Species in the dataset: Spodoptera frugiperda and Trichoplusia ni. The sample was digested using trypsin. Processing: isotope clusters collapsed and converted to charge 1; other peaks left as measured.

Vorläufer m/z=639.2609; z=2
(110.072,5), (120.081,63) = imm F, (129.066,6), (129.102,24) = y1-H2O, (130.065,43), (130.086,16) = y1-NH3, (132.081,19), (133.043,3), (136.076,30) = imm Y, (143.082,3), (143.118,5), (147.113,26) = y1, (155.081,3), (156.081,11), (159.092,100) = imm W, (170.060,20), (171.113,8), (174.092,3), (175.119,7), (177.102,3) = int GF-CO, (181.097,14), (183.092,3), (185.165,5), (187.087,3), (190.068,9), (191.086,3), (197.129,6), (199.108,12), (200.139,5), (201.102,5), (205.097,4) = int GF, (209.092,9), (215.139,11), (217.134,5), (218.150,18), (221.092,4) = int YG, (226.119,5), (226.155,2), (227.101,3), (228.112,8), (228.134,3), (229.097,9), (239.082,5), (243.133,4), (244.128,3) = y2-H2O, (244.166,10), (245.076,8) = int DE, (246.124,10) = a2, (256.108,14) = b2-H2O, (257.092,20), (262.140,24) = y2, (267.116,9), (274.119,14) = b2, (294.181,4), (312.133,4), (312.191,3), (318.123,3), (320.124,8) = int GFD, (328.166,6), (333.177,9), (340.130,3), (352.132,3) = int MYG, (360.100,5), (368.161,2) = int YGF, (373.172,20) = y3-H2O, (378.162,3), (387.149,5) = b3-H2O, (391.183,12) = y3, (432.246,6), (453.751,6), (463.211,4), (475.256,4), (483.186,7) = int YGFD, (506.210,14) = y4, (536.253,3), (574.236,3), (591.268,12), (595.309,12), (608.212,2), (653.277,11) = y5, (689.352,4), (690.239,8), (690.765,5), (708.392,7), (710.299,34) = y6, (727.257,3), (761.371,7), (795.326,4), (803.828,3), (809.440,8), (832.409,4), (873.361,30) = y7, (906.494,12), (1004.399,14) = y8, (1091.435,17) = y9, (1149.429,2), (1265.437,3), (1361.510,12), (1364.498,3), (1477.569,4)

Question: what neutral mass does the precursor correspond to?
1276.507 Da, found by subtracting 1.00728 from the m/z and multiplying the difference by 2.

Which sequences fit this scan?
WSMYGFDEDK
Estimated probability: 99%

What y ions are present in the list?
y1, y2, y3, y4, y5, y6, y7, y8 and y9.

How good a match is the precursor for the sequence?
Calculation gives m/z 639.2608, hence an error of +0.2 ppm.

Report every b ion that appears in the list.
b2.

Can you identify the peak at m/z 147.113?
The peak at m/z 147.113 belongs to y1, i.e. the last residue (K), charge 1+.